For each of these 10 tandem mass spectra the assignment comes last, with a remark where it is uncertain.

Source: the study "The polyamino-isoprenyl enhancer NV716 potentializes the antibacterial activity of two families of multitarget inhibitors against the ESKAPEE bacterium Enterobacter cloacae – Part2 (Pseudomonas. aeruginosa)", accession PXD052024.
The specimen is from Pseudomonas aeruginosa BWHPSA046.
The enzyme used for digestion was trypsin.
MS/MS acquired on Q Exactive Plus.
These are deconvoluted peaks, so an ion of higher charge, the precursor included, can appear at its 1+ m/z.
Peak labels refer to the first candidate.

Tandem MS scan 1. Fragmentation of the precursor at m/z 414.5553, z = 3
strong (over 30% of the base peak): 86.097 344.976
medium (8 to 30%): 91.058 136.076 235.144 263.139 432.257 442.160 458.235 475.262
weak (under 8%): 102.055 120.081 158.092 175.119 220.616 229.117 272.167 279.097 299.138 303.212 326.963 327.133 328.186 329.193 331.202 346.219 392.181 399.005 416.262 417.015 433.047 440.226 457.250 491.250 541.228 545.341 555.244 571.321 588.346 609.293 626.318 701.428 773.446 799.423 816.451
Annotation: 86.097: immonium L/I, 102.055: immonium E, 136.076: immonium Y, 158.092: y1-NH3, 175.119: y1, 229.117: int(DL), 235.144: a2, 263.139: b2, 279.097: int(YD), 299.138: int(YY-CO), 327.133: int(YY), 329.193: y2-NH3, 346.219: y2, 392.181: int(YDL), 442.160: int(YYD), 457.250: y3-H2O, 458.235: y3-NH3, 475.262: y3, 541.228: b4, 555.244: int(YYDL), 571.321: y4-NH3, 588.346: y4, 701.428: y5, 799.423: y6-NH3, 816.451: y6
Best match: VYYDLLEK[Carbamyl]R (90%)
Mods: carbamylation on K8
Formula: C57H88N14O17
Precursor error: -0.9 ppm
Matched intensity: 51%
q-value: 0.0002
Neutral mass: 1240.644 Da

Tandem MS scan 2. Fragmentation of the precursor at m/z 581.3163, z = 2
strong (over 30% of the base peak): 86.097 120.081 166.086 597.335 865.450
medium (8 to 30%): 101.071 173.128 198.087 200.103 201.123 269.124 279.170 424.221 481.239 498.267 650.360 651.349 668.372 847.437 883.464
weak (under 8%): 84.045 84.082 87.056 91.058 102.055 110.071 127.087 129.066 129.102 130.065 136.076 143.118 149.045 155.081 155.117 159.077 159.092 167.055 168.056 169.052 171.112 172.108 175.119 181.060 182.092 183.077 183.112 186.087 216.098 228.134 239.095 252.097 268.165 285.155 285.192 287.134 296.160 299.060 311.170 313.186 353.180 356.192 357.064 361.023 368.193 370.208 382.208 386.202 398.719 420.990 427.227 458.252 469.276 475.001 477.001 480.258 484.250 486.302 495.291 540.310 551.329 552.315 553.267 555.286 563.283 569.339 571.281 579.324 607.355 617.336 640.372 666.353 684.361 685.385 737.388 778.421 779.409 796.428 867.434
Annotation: 84.045: immonium Q-NH3, 86.097: immonium L/I, 101.071: a1, 120.081: immonium F, 143.118: int(IG-CO), 166.086: y1, 171.112: int(IG), 172.108: a2, 173.128: int(SL-CO), 182.092: b2-H2O, 183.077: b2-NH3, 183.112: int(SL-H2O), 186.087: int(GQ), 198.087: int(QS-H2O), 200.103: b2, 201.123: int(SL), 216.098: int(QS), 228.134: int(QV), 269.124: int(AQS-H2O), 279.170: y2, 285.155: int(GQV), 285.192: a3, 287.134: int(AQS), 296.160: b3-NH3, 313.186: b3, 353.180: b4-NH3, 356.192: int(GQVA), 370.208: b4, 386.202: int(VAQS), 427.227: int(QVAQ), 480.258: b5-H2O, 481.239: b5-NH3, 498.267: b5, 569.339: a6, 579.324: b6-H2O, 597.335: b6, 640.372: a7, 650.360: b7-H2O, 651.349: b7-NH3, 668.372: b7, 778.421: b8-H2O, 779.409: b8-NH3, 796.428: b8, 865.450: b9-H2O, 883.464: b9
Best match: QAIGQVAQSLF (99%)
Mods: none
Formula: C52H84N14O16
Precursor error: -0.8 ppm
Matched intensity: 77%
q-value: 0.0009
Protein: Arginine deiminase (arcA, P13981)
Neutral mass: 1160.618 Da

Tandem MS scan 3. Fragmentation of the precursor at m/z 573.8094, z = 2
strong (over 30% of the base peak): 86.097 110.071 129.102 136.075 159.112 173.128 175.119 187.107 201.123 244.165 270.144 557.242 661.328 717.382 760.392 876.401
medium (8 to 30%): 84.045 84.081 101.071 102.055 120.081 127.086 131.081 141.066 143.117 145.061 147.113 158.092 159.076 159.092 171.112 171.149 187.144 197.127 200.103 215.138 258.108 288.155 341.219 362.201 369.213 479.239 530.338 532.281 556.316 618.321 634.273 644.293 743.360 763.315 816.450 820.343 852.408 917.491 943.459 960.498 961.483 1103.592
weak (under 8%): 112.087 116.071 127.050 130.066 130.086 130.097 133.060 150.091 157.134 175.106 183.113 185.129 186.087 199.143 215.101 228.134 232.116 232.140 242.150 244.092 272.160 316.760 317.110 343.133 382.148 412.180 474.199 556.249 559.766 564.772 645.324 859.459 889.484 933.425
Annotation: 84.045: immonium E-H2O, 102.055: immonium E, 112.087: immonium R-NH3, 158.092: y1-NH3, 159.112: a2, 175.119: y1, 187.107: b2, 270.144: b3-H2O, 288.155: b3, 369.213: b4-H2O, 532.281: y4, 644.293: y5-NH3, 661.328: y5, 743.360: y6-NH3, 760.392: y6, 859.459: y7, 960.498: y8
Best match: SVTVVEAK[Carbamyl]DR (90%)
Mods: carbamylation on K8
Formula: C47H83N15O18
Precursor error: +0.2 ppm
Matched intensity: 32%
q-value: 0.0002
Protein: Fimbrial assembly protein PilQ (pilQ, P34750)
Neutral mass: 1145.604 Da

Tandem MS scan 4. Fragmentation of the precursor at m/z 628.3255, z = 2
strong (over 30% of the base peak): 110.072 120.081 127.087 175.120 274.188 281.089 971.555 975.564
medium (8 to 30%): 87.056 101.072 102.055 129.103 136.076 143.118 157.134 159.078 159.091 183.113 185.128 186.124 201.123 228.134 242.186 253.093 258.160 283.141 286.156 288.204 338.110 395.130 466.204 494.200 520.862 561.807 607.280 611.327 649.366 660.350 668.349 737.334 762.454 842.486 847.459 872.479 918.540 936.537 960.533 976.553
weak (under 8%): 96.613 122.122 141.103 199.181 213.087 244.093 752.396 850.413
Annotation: 110.072: immonium H, 120.081: immonium F, 175.120: y1, 253.093: a2, 274.188: y2, 281.089: b2, 338.110: b3, 395.130: b4, 466.204: a5, 494.200: b5, 607.280: b6, 649.366: y5, 762.454: y6, 918.540: y8, 975.564: y9
Best match: [Formyl]-DHGGVIFLDVR (85%)
Mods: formylation on the N-terminus
Formula: C56H86N16O17
Precursor error: +0.6 ppm
Matched intensity: 47%
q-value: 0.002
Protein: Aspartate--tRNA(Asp/Asn) ligase (aspS, Q51422)
Neutral mass: 1254.636 Da

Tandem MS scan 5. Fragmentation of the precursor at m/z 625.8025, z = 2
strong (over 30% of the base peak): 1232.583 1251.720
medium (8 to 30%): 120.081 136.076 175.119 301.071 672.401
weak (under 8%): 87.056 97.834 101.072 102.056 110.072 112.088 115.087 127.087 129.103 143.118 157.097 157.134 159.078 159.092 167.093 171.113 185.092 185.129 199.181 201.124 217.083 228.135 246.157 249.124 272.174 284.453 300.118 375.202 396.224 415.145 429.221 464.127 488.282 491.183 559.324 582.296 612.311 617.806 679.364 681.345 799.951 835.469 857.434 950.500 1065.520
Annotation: 102.056: immonium E, 112.088: immonium R-NH3, 136.076: immonium Y, 157.097: a2, 175.119: y1, 185.092: b2, 300.118: b3, 375.202: y3, 415.145: b4, 488.282: y4, 559.324: y5, 672.401: y6, 835.469: y7, 950.500: y8, 1065.520: y9
Best match: SPDDYLALAER selected as M+1 (90%)
Mods: none
Formula: C54H84N14O20
Matched intensity: 21%
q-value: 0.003
Neutral mass: 1249.590 Da (M+1 peak)

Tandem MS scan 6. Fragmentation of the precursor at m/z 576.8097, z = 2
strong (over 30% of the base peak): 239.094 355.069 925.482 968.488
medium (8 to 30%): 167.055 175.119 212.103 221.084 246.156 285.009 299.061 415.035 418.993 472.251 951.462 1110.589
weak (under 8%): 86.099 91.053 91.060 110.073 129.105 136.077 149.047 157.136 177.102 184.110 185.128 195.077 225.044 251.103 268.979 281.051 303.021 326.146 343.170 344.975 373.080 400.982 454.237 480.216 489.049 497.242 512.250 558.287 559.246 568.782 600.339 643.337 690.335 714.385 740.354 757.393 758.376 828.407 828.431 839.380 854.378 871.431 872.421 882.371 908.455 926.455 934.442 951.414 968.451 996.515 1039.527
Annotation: 157.136: a2, 175.119: y1, 185.128: b2, 246.156: y2, 326.146: int(PNN), 454.237: b8²⁺, 472.251: y4, 497.242: int(PNNK[Carbamyl]), 512.250: int(NK[Carbamyl]PE), 757.393: y6, 871.431: y7, 951.462: y8-NH3, 968.488: y8, 1039.527: y9
Best match: LAPNNK[Carbamyl]PEAR (55%); alternatively [Carbamyl]-LAPNNKPEAR (5%)
Same sequence; the site is what is uncertain.
Neutral mass: 1151.605 Da

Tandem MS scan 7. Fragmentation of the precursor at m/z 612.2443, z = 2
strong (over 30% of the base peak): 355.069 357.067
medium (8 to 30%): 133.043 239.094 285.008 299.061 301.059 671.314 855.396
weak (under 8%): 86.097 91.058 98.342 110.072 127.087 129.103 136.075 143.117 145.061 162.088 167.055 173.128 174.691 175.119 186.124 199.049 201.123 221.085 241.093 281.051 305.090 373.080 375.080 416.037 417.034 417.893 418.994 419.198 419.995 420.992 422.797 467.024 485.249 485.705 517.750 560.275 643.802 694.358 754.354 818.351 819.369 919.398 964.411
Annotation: 133.043: immonium C(cam), 136.075: immonium Y, 145.061: b2, 175.119: y1, 305.090: b3, 485.249: y3, 671.314: y5, 754.354: y6-CH4SO, 818.351: y6, 855.396: y7-CH4SO, 919.398: y7
Best match: SGC[Carbamidomethyl]TM[Oxidation]GEYFR (90%)
Mods: carbamidomethylation on C3 and oxidation on M5
Formula: C50H74N14O18S2
Precursor error: -0.5 ppm
Matched intensity: 17%
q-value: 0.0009
Protein: ATP synthase subunit alpha (atpA, Q9HT18)
Neutral mass: 1222.474 Da

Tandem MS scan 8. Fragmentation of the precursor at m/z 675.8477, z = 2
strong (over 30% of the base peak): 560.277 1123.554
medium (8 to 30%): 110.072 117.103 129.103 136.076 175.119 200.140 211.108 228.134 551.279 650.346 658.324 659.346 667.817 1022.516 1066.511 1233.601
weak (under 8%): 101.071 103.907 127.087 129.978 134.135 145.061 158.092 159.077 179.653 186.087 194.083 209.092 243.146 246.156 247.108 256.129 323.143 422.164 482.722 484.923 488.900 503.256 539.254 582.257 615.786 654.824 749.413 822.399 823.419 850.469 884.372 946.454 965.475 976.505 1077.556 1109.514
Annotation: 101.071: immonium Q, 158.092: y1-NH3, 159.077: int(TG), 175.119: y1, 200.140: a2, 211.108: b2-NH3, 228.134: b2, 503.256: y10-NH3²⁺, 551.279: y5, 650.346: y6, 749.413: y7, 850.469: y8, 965.475: y9, 1022.516: y10, 1123.554: y11, 1233.601: y12-H2O
Best match: VQTGS[Formyl]TVVSTSTR (85%)
Mods: formylation on S5
Formula: C54H95N17O23
Precursor error: +1.6 ppm
Matched intensity: 48%
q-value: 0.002
Protein: Aconitate hydratase B (acnB, Q9I2V5)
Neutral mass: 1349.681 Da

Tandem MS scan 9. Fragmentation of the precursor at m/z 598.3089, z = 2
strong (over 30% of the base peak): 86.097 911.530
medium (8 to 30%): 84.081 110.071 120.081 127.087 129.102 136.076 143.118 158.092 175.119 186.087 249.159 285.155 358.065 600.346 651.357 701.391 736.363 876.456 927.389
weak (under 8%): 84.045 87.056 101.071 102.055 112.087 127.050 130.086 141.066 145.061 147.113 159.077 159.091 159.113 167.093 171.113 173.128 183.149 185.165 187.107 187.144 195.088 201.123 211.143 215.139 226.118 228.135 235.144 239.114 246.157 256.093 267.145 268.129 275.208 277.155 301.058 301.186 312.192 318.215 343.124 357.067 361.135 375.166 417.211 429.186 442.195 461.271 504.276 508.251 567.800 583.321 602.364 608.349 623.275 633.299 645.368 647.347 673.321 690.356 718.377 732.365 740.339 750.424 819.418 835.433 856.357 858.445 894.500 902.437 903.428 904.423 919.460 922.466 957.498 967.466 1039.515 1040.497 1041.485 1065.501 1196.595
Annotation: 84.081: immonium K-NH3, 86.097: immonium L/I, 129.102: y1-H2O, 130.086: y1-NH3, 136.076: immonium Y, 147.113: y1, 159.091: immonium W, 249.159: a2, 277.155: b2, 301.186: y2-NH3, 318.215: y2, 417.211: b4-H2O, 504.276: y4, 673.321: y5-NH3, 690.356: y5, 902.437: y8-NH3, 919.460: y8, 1065.501: y9-NH3
Best match: IYGTAWADK[Carbamyl]K (55%); alternatively [Carbamyl]-IYGTAWADKK (10%)
Same sequence; the site is what is uncertain.
Neutral mass: 1194.603 Da

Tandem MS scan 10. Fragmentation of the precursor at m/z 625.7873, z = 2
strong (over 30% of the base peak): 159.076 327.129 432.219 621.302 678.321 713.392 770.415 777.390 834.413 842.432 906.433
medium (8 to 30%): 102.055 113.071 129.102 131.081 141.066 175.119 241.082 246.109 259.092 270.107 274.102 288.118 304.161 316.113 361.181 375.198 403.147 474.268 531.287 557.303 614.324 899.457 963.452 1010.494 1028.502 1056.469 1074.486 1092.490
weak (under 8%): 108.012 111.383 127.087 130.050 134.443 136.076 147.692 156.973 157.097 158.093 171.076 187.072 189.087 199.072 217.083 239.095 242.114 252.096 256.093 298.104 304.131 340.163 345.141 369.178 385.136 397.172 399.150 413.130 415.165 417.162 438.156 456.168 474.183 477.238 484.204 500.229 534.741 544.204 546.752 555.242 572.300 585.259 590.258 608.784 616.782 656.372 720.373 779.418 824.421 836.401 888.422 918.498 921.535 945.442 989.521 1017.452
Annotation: 102.055: immonium E, 129.102: int(GV-CO), 131.081: a2, 141.066: b2-H2O, 157.097: int(GV), 158.093: y1-NH3, 159.076: b2, 175.119: y1, 187.072: int(EG), 189.087: int(SE-CO), 199.072: int(SE-H2O), 217.083: int(SE), 241.082: int(EE-H2O), 259.092: int(EE), 270.107: b3-H2O, 288.118: b3, 298.104: int(EEG-H2O), 304.131: int(GVM[Oxidation]), 316.113: int(EEG), 361.181: y2, 399.150: b4-H2O, 403.147: int(SEEG), 417.162: b4, 432.219: y3, 456.168: b5-H2O, 474.183: b5, 531.287: y4, 546.752: y9²⁺, 555.242: b6-H2O, 614.324: y5-CH4SO, 616.782: parent-H2O²⁺, 678.321: y5, 713.392: y6-CH4SO, 770.415: y7-CH4SO, 777.390: y6, 834.413: y7, 899.457: y8-CH4SO, 945.442: y8-H2O, 963.452: y8, 1028.502: y9-CH4SO, 1074.486: y9-H2O, 1092.490: y9
Best match: ASEEGVM[Oxidation]VAE[Carbamidomethyl]R (70%)
Neutral mass: 1249.560 Da